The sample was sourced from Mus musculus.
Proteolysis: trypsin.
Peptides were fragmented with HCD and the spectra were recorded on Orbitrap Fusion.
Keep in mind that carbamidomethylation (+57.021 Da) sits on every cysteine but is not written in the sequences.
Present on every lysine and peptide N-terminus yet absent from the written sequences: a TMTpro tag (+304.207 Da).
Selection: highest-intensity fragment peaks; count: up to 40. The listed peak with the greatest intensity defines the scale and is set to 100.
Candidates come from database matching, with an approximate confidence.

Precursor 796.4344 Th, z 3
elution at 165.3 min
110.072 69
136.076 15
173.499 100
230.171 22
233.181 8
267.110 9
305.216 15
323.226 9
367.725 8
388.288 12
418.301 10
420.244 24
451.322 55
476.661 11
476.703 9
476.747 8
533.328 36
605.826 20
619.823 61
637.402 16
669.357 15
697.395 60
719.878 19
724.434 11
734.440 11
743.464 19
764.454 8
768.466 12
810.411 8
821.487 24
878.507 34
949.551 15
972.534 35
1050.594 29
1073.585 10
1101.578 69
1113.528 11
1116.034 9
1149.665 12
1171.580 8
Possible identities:
* DLPINDEHVTAGPSWK 99%
Molecular formula: C95[13C]14H169N23[15N]4O32; Precursor mass error: +1.5 ppm; Share of listed intensity explained: 62%; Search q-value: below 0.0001; Protein: Cyclin-A2 (Ccna2, P51943); Protein positions: 68-83; Organism: Mus musculus; Neutral mass: 2386.281 Da; Residues whose order the peaks leave open: P3-I4, N5-D6
Identified fragments: 1101.58 b7, 110.07 H immonium, 619.82 b8++, 451.32 y1, 533.33 b2, 972.53 b6, 878.51 y5, 1050.59 y7, 821.49 y4, 420.24 b1, 719.88 b10++, 743.46 b4, 637.40 y2, 669.36 b9++, 949.55 y6, 305.22 intact tag, 1149.67 y8, 724.43 y3, 1073.59 a7, 267.11 int. EH